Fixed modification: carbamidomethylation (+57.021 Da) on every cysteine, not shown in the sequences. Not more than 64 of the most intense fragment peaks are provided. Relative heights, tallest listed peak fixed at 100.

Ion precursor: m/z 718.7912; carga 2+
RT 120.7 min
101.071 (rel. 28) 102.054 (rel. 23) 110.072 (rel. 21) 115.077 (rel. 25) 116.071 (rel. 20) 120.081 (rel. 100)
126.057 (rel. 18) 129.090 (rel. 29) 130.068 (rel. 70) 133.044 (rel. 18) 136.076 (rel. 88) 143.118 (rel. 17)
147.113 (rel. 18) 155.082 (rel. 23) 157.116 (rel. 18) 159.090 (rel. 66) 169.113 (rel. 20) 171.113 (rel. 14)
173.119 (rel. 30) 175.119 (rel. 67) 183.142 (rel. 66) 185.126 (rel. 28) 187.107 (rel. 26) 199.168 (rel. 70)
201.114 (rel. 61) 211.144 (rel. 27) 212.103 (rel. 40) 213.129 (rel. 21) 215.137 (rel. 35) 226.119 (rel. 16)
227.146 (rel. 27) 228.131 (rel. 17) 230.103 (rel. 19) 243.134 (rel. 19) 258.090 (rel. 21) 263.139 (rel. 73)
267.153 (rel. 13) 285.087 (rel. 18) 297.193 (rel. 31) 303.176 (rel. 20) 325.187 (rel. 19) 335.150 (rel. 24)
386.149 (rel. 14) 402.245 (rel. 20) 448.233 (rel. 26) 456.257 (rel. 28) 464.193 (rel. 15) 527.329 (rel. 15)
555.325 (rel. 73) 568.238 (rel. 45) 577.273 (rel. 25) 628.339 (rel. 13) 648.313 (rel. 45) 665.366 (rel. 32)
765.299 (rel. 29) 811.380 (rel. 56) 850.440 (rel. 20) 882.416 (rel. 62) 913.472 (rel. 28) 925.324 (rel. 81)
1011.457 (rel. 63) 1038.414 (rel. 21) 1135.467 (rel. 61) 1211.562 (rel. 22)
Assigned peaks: y1 +R (175.119); y2 +C (335.150); y3 +E (464.193); y5 +WD (765.299); y6 +C (925.324); y7 +L (1038.414); y8 +P (1135.467); y8(2+) (568.238); imm(E) (102.054); imm(C(cam)) (133.044); imm(W) (159.090)
Candidate peptides:
#1 WDPLCWDECR, probability 99%
Modifications: only the fixed ones
Elemental formula: C62H85N17O19S2
Monoisotopic mass: 1435.5649 Da
Mass error: +2.0 ppm
Intensity explained: 20%
Bonds covered: 7 of 9
Source protein: IgGFc-binding protein (FCGBP, Q9Y6R7)
Residues the ladder does not order: W1-D2, W6-D7

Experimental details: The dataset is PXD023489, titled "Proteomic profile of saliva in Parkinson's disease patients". The biological source of the sample is Homo sapiens. The digestion used trypsin. Acquisition instrument: Q Exactive.